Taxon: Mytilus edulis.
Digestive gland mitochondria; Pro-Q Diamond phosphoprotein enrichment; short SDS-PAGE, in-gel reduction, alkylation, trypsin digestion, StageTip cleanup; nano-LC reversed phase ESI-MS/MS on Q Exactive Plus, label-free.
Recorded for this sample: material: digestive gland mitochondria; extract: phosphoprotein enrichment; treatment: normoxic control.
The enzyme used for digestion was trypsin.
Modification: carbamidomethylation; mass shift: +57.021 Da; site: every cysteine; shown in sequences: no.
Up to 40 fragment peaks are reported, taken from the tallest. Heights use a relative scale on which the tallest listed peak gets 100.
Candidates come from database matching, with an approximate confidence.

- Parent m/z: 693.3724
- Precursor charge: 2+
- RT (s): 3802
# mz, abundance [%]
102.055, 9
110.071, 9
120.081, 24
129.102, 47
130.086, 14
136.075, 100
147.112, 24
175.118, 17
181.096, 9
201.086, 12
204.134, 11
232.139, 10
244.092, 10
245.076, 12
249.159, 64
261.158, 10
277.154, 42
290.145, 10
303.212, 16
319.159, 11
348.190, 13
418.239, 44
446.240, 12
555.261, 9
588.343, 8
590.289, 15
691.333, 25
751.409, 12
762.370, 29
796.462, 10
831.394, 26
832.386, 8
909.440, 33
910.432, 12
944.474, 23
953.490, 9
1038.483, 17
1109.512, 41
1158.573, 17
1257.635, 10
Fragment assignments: y1 +R at 175.118 | y2 +G at 232.139 | y8 at 831.394 | y9 +L at 944.474 | y11 +DV at 1158.573 | y12 +V at 1257.635 | immonium E at 102.055
Candidate peptides:
1. KVDVLGIQGEDGR | 0.90
Modifications: none; Monoisotopic mass: 1384.7310 Da; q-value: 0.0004; From protein: Acylglycerol kinase, mitochondrial (MEDL_42072, A0A8S3TDP1); Position in protein: 194-206; Measured neutral mass: 1384.730 Da; Order taken from the database: D3-V4, G6-D11